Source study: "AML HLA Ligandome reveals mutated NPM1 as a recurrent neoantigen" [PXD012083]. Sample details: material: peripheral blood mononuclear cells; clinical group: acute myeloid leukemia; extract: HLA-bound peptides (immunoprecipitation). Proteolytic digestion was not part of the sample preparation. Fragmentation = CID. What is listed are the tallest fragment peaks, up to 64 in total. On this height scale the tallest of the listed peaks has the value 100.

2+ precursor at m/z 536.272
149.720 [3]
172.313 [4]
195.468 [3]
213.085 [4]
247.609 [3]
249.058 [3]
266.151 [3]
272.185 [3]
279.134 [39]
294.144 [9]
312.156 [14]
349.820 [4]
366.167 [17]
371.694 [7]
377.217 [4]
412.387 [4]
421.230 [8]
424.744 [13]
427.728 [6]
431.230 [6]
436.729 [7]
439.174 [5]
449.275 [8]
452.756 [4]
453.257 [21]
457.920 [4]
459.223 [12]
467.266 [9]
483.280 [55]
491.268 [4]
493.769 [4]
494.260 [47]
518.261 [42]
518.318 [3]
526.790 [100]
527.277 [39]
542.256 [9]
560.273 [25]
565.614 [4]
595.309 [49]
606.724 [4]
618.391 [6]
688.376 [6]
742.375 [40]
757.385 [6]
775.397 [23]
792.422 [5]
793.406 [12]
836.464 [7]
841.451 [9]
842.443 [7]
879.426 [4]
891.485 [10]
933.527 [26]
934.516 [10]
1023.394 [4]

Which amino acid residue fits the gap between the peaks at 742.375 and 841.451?
The separation is 99.076, consistent with valine (V) at residue mass 99.068.

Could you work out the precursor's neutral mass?
Result 1070.529 Da; calc: (m/z − 1.00728) × 2.

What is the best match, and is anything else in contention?
ETVFTKSPY
Certainty: 99%

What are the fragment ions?
213.09 b(2)-H2O, 279.13 y(2), 312.16 b(3)-H2O, 366.17 y(3), 371.69 y(6)²⁺, 377.22 internal-FTK, 421.23 y(7)²⁺, 436.73 b(8)-H2O²⁺, 459.22 b(4)-H2O, 494.26 y(4), 527.28 precursor-H2O²⁺, 560.27 b(5)-H2O, 595.31 y(5), 688.38 b(6)-H2O, 742.38 y(6), 775.40 b(7)-H2O, 793.41 b(7), 841.45 y(7)